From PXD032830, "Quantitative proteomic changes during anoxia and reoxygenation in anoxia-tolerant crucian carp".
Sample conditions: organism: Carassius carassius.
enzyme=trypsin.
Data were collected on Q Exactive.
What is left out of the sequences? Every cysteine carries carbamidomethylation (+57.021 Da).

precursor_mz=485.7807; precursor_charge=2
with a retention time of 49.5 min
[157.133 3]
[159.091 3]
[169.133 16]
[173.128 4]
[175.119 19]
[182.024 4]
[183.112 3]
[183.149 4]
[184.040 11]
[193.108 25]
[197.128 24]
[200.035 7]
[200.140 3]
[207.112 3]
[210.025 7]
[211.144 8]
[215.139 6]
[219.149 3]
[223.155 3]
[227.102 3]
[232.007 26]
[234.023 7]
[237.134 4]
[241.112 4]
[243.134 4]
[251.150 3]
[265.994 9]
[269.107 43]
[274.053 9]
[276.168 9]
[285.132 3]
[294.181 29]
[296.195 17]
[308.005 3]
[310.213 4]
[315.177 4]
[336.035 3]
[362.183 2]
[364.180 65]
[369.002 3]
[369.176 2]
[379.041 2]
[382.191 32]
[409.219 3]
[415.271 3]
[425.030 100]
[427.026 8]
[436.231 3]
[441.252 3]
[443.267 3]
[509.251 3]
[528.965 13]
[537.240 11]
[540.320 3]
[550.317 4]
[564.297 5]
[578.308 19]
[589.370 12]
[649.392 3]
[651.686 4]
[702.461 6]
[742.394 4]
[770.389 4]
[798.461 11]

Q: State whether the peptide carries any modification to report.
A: No reportable modification.

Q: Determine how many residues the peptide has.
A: Length: 8 residues.

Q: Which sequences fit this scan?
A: HMLPVVFK
Match confidence: strong

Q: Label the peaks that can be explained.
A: 241.112 = a2, 269.107 = b2, 276.168 = y2-H2O, 294.181 = y2, 296.195 = internal PVV, 310.213 = internal LPV, 364.180 = b3-H2O, 382.191 = b3, 441.252 = internal MLPV, 443.267 = internal PVVF, 550.317 = a5, 578.308 = b5, 589.370 = y5, 702.461 = y6

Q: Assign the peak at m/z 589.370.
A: At m/z 589.370: y5, corresponding to the last 5 residues (PVVFK), charge 1+.

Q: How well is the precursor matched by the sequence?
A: A theoretical m/z of 485.7808 puts the error at -0.2 ppm.